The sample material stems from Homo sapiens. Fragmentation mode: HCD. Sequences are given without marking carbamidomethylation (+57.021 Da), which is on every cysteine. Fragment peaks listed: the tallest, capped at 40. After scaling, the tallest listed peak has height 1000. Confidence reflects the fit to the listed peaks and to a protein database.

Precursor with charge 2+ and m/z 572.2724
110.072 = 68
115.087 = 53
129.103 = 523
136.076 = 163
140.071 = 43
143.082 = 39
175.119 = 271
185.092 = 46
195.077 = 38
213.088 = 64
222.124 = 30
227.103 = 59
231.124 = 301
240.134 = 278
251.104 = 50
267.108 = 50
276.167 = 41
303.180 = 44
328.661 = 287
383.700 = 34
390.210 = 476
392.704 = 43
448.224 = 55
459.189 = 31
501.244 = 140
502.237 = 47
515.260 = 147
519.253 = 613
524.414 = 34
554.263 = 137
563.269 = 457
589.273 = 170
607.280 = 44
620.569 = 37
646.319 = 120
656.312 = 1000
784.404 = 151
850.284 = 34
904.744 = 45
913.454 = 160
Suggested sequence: ETEKHESQR, probability 99%
Mods: none
Formula: C45H74N16O19
Monoisotopic mass: 1142.5316 Da
Error: -1.2 ppm
Cleavages seen: 7 of 8
Protein's organism: Homo sapiens
Measured neutral mass: 1142.530 Da
Fragment annotation: imm H at 110.072, y1 at 175.119, b2-H2O at 213.088, int(HE) at 267.108, y2 at 303.180, y5++ at 328.661, y6-H2O++ at 383.700, y3 at 390.210, y6++ at 392.704, y7-H2O++ at 448.224, y4-H2O at 501.244, y4 at 519.253, precursor-H2O++ at 563.269, b5-H2O at 607.280, y5 at 656.312, y6 at 784.404, y7 at 913.454